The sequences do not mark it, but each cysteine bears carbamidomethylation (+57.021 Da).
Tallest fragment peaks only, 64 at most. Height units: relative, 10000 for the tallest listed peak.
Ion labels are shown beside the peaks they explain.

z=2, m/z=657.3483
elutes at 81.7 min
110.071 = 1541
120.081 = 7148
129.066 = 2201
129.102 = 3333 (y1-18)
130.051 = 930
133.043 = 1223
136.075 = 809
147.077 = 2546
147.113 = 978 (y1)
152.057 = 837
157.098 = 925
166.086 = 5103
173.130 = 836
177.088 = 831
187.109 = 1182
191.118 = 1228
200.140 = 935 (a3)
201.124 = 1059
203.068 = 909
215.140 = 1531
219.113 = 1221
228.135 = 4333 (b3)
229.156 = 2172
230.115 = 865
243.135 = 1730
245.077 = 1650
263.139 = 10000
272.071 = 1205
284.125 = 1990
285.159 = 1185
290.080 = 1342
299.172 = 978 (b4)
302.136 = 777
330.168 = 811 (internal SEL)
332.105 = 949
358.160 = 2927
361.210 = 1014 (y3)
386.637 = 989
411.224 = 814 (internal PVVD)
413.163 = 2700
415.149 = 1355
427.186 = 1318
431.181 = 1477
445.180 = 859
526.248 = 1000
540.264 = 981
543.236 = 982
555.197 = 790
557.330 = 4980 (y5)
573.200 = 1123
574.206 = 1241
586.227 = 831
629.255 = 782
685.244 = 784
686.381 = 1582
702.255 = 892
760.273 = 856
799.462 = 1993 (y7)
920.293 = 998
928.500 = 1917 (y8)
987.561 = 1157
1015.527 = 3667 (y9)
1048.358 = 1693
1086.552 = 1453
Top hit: GGLASELEPVVDK (90%)
Calculated mass: 1312.6874 Da; Error: -4.1 ppm; Explained intensity: 23%; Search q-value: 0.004; Protein: Apolipoprotein A-II (apoa2, B3DFP9); Location: 89-101; Species: Danio rerio; Observed mass: 1312.682 Da; Termini: one end was not made by the enzyme; Order not shown by the fragments: G1-L3, L7-E8, P9-V10, V11-D12

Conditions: Sample source (organism): Danio rerio. Experimental condition: material: gut; genotype: wild type. Protease: trypsin. Precursors were fragmented using HCD; instrument: Orbitrap Exploris 480.